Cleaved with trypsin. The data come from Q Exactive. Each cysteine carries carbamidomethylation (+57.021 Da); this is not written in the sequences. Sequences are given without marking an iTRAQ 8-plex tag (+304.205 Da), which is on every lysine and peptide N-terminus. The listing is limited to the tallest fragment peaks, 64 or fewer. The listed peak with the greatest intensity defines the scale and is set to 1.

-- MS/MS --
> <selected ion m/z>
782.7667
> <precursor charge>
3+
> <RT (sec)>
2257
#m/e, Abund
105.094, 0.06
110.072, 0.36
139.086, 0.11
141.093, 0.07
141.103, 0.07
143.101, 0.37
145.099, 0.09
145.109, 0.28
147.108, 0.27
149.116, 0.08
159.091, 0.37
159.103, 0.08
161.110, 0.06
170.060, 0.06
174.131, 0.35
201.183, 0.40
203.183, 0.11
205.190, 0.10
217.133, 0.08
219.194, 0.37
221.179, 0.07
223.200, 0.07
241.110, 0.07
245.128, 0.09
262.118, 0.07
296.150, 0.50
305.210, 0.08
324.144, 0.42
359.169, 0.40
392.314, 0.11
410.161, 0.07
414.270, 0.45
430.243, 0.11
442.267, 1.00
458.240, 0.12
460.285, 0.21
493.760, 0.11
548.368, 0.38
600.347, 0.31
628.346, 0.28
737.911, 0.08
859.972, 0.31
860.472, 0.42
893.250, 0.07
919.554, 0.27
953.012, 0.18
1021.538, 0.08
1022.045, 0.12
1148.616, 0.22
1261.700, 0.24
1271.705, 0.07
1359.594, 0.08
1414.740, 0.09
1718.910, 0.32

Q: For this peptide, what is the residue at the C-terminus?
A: Lysine (K).

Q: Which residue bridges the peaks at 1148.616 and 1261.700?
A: The spacing of 113.084 matches leucine or isoleucine (L/I), whose residue mass is 113.084.

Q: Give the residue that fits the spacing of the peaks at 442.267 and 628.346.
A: The difference is 186.079, which corresponds to tryptophan (W), residue mass 186.079.

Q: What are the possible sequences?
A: HWPFNVINDNTRPK [high, 99%]

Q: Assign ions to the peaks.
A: Imm-H 110.07; Imm-W 159.09; PF-CO internal 217.13; PF internal 245.13; FN internal 262.12; tag ion 305.21; PFN internal 359.17; a1 414.27; b1 442.27; PFNV internal 458.24; y5++ 460.29; b5++ 493.76; y2 548.37; a2 600.35; b2 628.35; y10++ 737.91; y12++ 859.97; y12++ M+1 860.47; y5 919.55; y13++ 953.01; y7 1148.62; y8 1261.70